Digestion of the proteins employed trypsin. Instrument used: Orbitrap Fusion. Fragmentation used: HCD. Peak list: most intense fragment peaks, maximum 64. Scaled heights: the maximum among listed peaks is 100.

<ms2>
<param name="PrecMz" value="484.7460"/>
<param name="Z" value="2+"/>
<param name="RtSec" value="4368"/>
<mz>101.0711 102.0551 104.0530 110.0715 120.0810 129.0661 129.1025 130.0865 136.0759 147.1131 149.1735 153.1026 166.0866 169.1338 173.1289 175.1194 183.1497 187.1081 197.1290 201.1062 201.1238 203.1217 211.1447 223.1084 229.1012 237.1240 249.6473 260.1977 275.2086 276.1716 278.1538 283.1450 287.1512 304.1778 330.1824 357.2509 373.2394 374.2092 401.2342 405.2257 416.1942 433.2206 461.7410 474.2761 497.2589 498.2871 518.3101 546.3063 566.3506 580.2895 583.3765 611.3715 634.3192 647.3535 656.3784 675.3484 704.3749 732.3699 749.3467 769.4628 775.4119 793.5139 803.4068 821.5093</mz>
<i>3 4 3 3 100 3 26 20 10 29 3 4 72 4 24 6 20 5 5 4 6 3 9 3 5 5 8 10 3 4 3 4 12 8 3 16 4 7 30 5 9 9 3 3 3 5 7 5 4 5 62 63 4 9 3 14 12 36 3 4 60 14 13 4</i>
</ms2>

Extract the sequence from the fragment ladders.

From precursor m/z 484.7460 and charge 2+, the neutral mass comes to 967.477 Da.

Beginning at a proton (1.007), read the b ions from the N-terminus:
b2 304.1778: +303.1705 = a mass that would fit F + R
b3 433.2206: +129.0428 = E
b4 546.3063: +113.0857 = L/I
b5 675.3484: +129.0421 = E
b6 732.3699: +57.0215 = G
b7 803.4068: +71.0369 = A
End of the b ladder to MH+ - H2O: 147.07 = F

Partial sequence: (303.1705 Da)ELEGAF. I and L are not distinguished.

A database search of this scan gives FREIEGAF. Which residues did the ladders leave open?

The gap of 303.1705 is FR, calculated 303.170.
Calculated mass 967.476 Da; observed 967.477 Da.

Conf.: 99%
Fragment matches: y1 +F at 166.09, y2 +A at 237.12, b2 +FR at 304.18, b3 +E at 433.22, b4 +I at 546.31, b5 +E at 675.35, b6 +G at 732.37, b7 +A at 803.41, b2-NH3 at 287.15, b3-NH3 at 416.19, a3 at 405.23, a4 at 518.31, a5 at 647.35, a6 at 704.37, a7 at 775.41, imm E at 102.06, imm F at 120.08
Further peaks fit a co-eluting peptide: RMLPIPLK [z=2] - y1 at 147.11, y2 at 260.20, y3 at 357.25, b3 at 401.23, b4 at 498.29, b5 at 611.37, b7 at 821.51